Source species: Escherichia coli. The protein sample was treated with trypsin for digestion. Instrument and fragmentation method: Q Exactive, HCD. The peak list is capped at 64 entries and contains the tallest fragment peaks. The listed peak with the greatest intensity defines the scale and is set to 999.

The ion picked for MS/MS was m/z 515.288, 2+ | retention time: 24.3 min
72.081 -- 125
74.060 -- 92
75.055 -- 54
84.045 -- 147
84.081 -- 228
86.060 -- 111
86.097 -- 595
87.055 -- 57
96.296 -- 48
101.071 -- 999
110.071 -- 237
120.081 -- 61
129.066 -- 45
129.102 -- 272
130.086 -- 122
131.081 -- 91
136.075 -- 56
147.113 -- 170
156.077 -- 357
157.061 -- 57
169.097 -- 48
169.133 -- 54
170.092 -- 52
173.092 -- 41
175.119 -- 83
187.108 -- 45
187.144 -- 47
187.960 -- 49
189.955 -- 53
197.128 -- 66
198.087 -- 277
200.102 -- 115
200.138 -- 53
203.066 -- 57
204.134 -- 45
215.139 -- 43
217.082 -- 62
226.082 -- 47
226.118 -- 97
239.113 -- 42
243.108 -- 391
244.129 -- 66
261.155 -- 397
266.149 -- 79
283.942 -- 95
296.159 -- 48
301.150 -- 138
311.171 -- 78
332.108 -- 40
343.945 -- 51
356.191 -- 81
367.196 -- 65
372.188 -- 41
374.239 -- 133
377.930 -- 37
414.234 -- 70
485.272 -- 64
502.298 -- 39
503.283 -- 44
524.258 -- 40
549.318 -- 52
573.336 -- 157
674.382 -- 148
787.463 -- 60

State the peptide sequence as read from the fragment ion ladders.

The precursor, m/z 515.288 with charge state 2+, has neutral mass 1028.561 Da.

For the y series, read from the C-terminus and start from water plus a proton (19.018):
y1 147.113: +128.095 = K
y2 261.155: +114.042 = N
y3 374.239: +113.084 = L/I
y4 502.298: +128.059 = Q
y5 573.336: +71.038 = A
y6 674.382: +101.046 = T
y7 787.463: +113.081 = L/I
From the final y ion to the whole peptide (MH+): 242.11 = a gap, perhaps N + Q

b ions in order from the N-terminus, measured from a proton (1.007):
b1 129.066: +128.059 = A with the terminal +57.02
b2 243.108: +114.042 = N
b3 356.191: +113.083 = L/I

It matches (cam)-ANLTAQINK, which is 1028.561 Da by calculation. The mass differences alone cannot distinguish L from I.

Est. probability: 85%
Fragment matches: 74.060 immonium T, 84.045 immonium Q-NH3, 84.081 immonium K-NH3, 86.097 immonium L/I, 87.055 immonium N, 101.071 a1, 129.066 b1, 129.102 y1-H2O, 130.086 y1-NH3, 147.113 y1, 173.092 int. TA, 187.144 int. LT-CO, 197.128 int. LT-H2O, 200.102 int. AQ, 215.139 int. LT, 226.082 b2-NH3, 243.108 b2, 244.129 y2-NH3, 261.155 y2, 301.150 int. TAQ, 356.191 b3, 374.239 y3, 414.234 int. LTAQ, 485.272 y4-NH3, 502.298 y4, 573.336 y5, 674.382 y6, 787.463 y7